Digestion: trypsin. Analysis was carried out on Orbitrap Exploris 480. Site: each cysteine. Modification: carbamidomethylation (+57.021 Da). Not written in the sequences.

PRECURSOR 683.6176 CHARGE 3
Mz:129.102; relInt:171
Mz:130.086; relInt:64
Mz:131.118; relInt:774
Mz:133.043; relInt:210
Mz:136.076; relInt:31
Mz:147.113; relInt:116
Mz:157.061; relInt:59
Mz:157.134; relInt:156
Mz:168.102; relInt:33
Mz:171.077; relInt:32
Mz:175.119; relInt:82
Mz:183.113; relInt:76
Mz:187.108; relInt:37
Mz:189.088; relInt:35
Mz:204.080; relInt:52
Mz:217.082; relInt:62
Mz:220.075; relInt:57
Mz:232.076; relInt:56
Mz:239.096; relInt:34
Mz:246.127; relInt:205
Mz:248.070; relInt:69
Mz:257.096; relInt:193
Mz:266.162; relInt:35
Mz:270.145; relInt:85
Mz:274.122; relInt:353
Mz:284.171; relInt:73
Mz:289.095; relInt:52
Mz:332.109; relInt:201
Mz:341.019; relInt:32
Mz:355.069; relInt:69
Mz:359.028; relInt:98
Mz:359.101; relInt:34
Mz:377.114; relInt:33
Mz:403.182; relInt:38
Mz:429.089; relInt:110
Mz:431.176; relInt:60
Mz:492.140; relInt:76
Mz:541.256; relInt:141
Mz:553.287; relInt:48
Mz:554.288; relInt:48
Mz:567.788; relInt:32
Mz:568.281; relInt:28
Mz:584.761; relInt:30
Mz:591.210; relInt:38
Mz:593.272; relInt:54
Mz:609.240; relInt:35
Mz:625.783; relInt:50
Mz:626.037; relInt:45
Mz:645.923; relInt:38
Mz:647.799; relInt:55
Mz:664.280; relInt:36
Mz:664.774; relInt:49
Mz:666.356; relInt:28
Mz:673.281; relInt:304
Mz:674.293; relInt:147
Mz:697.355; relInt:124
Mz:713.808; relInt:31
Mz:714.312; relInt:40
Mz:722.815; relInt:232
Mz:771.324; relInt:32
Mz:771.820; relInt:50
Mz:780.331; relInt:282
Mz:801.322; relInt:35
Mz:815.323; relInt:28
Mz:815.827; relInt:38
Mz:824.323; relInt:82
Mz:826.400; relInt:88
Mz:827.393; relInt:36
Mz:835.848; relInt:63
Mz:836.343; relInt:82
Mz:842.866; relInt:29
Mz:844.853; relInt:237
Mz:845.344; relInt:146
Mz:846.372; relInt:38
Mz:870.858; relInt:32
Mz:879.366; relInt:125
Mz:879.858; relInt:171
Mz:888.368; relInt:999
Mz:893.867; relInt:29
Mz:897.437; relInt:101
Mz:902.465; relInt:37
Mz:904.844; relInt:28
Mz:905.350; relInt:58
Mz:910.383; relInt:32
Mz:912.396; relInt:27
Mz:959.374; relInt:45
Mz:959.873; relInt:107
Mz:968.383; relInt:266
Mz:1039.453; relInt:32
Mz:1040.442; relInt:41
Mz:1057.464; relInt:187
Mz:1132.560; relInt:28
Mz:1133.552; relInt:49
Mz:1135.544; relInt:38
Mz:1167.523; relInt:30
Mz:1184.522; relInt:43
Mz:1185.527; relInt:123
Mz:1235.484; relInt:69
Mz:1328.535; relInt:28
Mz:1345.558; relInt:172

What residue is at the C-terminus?
K (lysine).

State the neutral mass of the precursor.
The value is 2047.831 Da, the product of (m/z − 1.00728) and 3.

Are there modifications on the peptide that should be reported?
No.

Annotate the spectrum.
147.113 y1, 284.171 y2, 541.256 y4, 697.355 y5, 826.400 y6, 897.437 y7, 1057.464 y8, 1185.527 y9, 593.272 y9(2+), 1345.558 y10, 673.281 y10(2+), 722.815 y11(2+), 780.331 y12(2+), 844.853 y13(2+), 888.368 y14(2+), 968.383 y15(2+), 645.923 y15(3+), 274.122 b2, 129.102 y1-18, 130.086 y1-17, 266.162 y2-18, 1039.453 y8-18, 1040.442 y8-17, 1167.523 y9-18, 1328.535 y10-17, 664.280 y10-18(2+), 664.774 y10-17(2+), 713.808 y11-18(2+), 771.324 y12-18(2+), 771.820 y12-17(2+), 835.848 y13-18(2+), 836.343 y13-17(2+), 879.366 y14-18(2+), 879.858 y14-17(2+), 959.374 y15-18(2+), 959.873 y15-17(2+), 246.127 a2, 189.088 internal-SE-28, 204.080 internal-CA-28, 217.082 internal-SE, 220.075 internal-CS-28, 232.076 internal-CA, 248.070 internal-CS, 289.095 internal-CQ, 332.109 internal-SED, 359.101 internal-CSE-18, 377.114 internal-CSE, 431.176 internal-SEDV, 492.140 internal-CSED, 133.043 imm C(cam), 714.312 y11-18(2+) iso1

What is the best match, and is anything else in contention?
LCSEDVCQCAERPCHK (confident)